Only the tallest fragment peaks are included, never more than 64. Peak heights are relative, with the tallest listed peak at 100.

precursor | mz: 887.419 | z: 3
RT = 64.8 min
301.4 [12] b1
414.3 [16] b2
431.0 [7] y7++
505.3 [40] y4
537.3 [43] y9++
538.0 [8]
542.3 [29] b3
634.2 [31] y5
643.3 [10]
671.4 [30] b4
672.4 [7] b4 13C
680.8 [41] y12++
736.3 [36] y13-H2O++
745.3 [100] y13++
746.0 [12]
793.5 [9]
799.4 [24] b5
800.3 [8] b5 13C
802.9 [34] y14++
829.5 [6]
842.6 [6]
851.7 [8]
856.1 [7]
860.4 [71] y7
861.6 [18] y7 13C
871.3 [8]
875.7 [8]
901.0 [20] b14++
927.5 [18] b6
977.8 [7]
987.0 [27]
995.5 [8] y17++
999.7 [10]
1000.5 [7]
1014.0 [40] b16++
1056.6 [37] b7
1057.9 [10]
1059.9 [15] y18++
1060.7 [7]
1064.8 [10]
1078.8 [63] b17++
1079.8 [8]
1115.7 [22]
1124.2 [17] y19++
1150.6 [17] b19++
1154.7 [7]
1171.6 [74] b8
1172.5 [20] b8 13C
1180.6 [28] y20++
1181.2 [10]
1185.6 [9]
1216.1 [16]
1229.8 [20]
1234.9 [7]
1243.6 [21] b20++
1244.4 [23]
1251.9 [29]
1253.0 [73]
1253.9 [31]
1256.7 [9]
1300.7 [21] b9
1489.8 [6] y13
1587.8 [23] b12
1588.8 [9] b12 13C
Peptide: [TMT6plex]-ALQEQQEDESAEGRPEESGWR
Match confidence: 99%
Close rivals: none
Chemical formula: C107[13C]4H171N32[15N]O43 | Matched intensity: 70% | Backbone bonds with an ion: 15 of 20 | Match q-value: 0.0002 | Species: Paratrimastix pyriformis | Stretches of unproven order: S10-E12, G13-R14, P15-E16, S18-G19

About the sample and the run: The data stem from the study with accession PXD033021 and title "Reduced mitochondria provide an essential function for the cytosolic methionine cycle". Sample: Paratrimastix pyriformis. Conditions of this sample: material: cells; tmt channels: differential centrifugation subcellular fractions (LOPIT). Digest: trypsin. The instrument in this experiment was Orbitrap Fusion; ions were fragmented by CID. Fragments were measured at unit resolution, so match them within 0.5 m/z.